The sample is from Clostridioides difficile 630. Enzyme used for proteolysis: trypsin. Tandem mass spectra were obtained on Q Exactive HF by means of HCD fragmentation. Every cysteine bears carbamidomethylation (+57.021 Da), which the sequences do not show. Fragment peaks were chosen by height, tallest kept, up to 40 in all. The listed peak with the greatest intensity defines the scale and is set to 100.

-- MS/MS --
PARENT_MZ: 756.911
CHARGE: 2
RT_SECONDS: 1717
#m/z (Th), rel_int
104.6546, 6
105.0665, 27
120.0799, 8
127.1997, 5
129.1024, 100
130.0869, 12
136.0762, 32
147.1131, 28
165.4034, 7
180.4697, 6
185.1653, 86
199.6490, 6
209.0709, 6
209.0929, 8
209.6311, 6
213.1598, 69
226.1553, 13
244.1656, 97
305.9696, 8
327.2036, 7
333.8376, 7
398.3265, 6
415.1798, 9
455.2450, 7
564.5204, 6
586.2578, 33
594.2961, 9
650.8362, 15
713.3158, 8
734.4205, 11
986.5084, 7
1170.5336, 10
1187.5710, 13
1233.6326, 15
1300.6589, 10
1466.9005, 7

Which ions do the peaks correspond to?
147.1131 (y1+); 244.1656 (y2+); 734.4205 (y6+); 986.5084 (y8+); 1187.5710 (y10+); 594.2961 (y10++); 1300.6589 (y11+); 650.8362 (y11++); 213.1598 (b2+); 129.1024 (y1-H2O+); 130.0869 (y1-NH3+); 226.1553 (y2-H2O+); 327.2036 (y3-H2O+); 185.1653 (a2+); 120.0799 (immonium F)

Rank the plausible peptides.
VIISNHDFNKTPK
How sure: 99%
Other contenders: none

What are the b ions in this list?
b2.

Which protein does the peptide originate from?
3-dehydroquinate dehydratase (aroD, Q186A6), residues 139 to 151.